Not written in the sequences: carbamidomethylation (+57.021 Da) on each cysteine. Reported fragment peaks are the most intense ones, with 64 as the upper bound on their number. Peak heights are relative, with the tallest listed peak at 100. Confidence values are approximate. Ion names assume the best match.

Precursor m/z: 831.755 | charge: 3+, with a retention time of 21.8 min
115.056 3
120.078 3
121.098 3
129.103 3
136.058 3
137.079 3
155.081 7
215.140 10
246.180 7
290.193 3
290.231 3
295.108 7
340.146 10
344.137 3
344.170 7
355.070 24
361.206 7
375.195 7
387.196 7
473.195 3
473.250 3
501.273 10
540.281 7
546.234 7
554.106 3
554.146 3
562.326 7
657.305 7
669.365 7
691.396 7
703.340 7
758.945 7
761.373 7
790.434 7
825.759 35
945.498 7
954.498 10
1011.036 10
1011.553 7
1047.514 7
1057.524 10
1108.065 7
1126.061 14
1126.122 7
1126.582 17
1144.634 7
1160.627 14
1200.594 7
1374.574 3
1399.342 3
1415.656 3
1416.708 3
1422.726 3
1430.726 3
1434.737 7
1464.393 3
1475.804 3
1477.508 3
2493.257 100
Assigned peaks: 825.759 parent-H2O+++, 1126.061 y19++, 215.140 a2, 340.146 b3-H2O, 954.498 y16++, 1011.036 y17++, 361.206 y3, 657.305 b6, 703.340 b12-NH3++, 761.373 b13++, 945.498 y16-H2O++, 120.078 imm F, 129.103 y1-H2O
Putative peptide: ELDDIAEKHKDQVSITYFVDK 90%
Modified residues: none | Molecular formula: C111H173N27O38 | Backbone bonds with an ion: 6 of 20 | Neutral mass: 2492.243 Da

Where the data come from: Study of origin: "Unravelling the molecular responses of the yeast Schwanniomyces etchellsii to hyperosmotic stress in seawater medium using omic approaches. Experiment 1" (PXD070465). The proteins underwent trypsin digestion. The mass spectrometer used for acquisition was TripleTOF 6600+.